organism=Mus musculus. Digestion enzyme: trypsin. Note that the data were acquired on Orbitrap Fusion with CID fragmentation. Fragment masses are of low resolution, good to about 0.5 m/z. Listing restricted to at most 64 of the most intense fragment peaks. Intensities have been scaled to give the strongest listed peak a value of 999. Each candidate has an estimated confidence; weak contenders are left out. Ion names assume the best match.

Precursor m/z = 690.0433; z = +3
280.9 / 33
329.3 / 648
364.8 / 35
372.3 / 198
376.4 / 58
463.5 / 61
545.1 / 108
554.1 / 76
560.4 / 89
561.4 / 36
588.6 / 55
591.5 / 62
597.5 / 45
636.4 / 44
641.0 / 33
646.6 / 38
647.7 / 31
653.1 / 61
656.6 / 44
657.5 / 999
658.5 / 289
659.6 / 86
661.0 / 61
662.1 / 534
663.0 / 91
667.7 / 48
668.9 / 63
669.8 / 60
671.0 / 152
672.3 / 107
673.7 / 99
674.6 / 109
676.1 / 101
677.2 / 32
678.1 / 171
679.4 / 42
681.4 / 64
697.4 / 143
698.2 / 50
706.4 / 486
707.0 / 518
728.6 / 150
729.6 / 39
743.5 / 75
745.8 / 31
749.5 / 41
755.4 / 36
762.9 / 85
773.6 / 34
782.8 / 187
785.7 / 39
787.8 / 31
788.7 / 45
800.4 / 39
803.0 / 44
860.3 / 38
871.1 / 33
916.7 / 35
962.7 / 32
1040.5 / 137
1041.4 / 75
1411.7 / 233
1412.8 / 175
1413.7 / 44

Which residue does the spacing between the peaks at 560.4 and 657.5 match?
With a residue mass of 97.1, proline (P) matches the gap of 97.1.

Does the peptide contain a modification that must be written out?
Yes; a TMT 6/10/11-plex tag on the N-terminus and a TMT 6/10/11-plex tag on K17.

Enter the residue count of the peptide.
A total of 17 residues.

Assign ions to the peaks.
280.9 y3++; 329.3 y4++; 364.8 y5++; 372.3 b2; 376.4 y1; 463.5 y2; 545.1 b10-H2O++; 554.1 b10++; 560.4 y3; 561.4 y3 13C; 657.5 y4; 658.5 y4 13C; 662.1 b12-H2O++; 671.0 b12++; 697.4 b13-H2O++; 706.4 b13++; 728.6 y5 or y12++; 743.5 a7; 962.7 y7; 1411.7 b13; 1412.8 b13 13C

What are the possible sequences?
(+229.16)-AAPGSGTSTFSFAPPSK(+229.16) [confident]

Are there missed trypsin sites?
None were missed.

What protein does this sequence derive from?
Nuclear pore complex protein Nup214 (Nup214, Q80U93), residues 509 to 525.

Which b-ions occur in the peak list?
b2, b10, b12 and b13.

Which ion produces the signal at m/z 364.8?
The ion y5++ accounts for m/z 364.8: the last 5 residues (APPSK), charge 2+.